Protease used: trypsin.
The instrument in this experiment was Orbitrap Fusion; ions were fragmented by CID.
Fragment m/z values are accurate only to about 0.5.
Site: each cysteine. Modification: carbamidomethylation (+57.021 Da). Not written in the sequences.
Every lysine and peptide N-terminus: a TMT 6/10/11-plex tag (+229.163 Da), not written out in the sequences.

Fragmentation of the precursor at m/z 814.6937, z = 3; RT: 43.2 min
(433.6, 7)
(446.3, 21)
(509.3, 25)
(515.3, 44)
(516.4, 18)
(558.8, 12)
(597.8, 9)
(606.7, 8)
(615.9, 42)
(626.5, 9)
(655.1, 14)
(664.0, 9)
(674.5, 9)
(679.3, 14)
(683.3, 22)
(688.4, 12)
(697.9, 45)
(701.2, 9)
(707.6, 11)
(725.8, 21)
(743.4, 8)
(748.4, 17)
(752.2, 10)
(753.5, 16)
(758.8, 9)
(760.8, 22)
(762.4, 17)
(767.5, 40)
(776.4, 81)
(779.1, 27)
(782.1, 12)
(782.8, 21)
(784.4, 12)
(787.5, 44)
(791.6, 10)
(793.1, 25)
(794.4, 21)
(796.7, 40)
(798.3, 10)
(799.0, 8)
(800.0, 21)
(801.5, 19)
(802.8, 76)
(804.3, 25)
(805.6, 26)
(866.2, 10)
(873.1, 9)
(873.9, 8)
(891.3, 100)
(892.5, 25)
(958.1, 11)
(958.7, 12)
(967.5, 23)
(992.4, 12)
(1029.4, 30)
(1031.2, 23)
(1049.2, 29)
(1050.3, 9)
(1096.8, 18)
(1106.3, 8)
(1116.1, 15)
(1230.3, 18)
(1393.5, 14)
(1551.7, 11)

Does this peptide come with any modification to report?
Yes. Mods: oxidation on M1 and oxidation on M3.

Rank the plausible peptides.
M[+15.9949]GM[+15.9949]GNNYSGGYGTPDGLGGYGR
Estimated confidence: 99%
Other possibilities: -

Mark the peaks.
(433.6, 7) [b6^2+]
(446.3, 21) [y9^2+]
(509.3, 25) [y5]
(515.3, 44) [b7^2+]
(516.4, 18) [?]
(558.8, 12) [?]
(597.8, 9) [?]
(606.7, 8) [y12^2+]
(615.9, 42) [b10^2+]
(626.5, 9) [?]
(655.1, 14) [?]
(664.0, 9) [y14^2+]
(674.5, 9) [?]
(679.3, 14) [y7]
(683.3, 22) [?]
(688.4, 12) [b11-18^2+]
(697.9, 45) [?]
(701.2, 9) [?]
(707.6, 11) [y15^2+]
(725.8, 21) [b12^2+]
(743.4, 8) [?]
(748.4, 17) [?]
(752.2, 10) [b5]
(753.5, 16) [?]
(758.8, 9) [?]
(760.8, 22) [?]
(762.4, 17) [?]
(767.5, 40) [b13-18^2+]
(776.4, 81) [b13^2+]
(779.1, 27) [?]
(782.1, 12) [?]
(782.8, 21) [?]
(784.4, 12) [?]
(787.5, 44) [?]
(791.6, 10) [?]
(793.1, 25) [?]
(794.4, 21) [y8]
(796.7, 40) [?]
(798.3, 10) [?]
(799.0, 8) [?]
(800.0, 21) [?]
(801.5, 19) [?]
(802.8, 76) [?]
(804.3, 25) [?]
(805.6, 26) [?]
(866.2, 10) [b6]
(873.1, 9) [?]
(873.9, 8) [?]
(891.3, 100) [y9]
(892.5, 25) [y9 isotope]
(958.1, 11) [?]
(958.7, 12) [?]
(967.5, 23) [b17^2+]
(992.4, 12) [y10]
(1029.4, 30) [b7]
(1031.2, 23) [?]
(1049.2, 29) [?]
(1050.3, 9) [?]
(1096.8, 18) [?]
(1106.3, 8) [b20^2+]
(1116.1, 15) [?]
(1230.3, 18) [b10]
(1393.5, 14) [b11]
(1551.7, 11) [b13]

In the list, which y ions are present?
y5, y7, y8, y9, y10, y12, y14 and y15.

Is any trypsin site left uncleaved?
None present.